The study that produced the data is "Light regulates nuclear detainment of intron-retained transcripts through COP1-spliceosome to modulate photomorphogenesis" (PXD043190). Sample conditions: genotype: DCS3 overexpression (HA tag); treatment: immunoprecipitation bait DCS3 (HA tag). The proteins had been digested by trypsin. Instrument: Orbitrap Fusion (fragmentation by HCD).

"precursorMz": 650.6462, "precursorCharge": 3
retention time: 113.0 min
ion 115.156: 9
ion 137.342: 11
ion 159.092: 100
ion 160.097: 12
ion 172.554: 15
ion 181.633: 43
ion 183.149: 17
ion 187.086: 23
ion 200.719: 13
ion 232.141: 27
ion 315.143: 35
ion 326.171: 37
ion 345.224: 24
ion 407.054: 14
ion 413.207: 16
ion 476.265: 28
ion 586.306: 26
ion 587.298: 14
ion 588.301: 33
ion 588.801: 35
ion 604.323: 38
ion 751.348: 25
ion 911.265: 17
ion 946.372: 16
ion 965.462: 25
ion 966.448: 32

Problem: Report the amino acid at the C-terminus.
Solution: R = arginine.

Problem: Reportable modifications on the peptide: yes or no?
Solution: Yes, the peptide is modified: oxidation on M12.

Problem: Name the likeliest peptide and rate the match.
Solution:
1. GAWMELSPLDVM[Oxidation]QMLGR: 0.99

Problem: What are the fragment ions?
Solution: 232.14 is y2, 345.22 is y3, 476.27 is y4, 604.32 is y5, 751.35 is y6, 965.46 is y8, 588.30 is y10^2, 315.14 is b3, 587.30 is y5-NH3, 326.17 is internal PLD, 159.09 is W immonium, 160.10 is W immonium+i, 588.80 is y10^2+i

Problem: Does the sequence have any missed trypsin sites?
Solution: Missed cleavages: none.

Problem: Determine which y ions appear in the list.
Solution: y2, y3, y4, y5, y6, y8 and y10.

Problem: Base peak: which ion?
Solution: Peak m/z 159.092 -> W immonium: the immonium ion of tryptophan.

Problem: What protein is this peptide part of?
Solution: DExH-box ATP-dependent RNA helicase DExH12 (BRR2A, Q9SYP1), residues 863 to 879 (not unique: other genes encoding it, 3).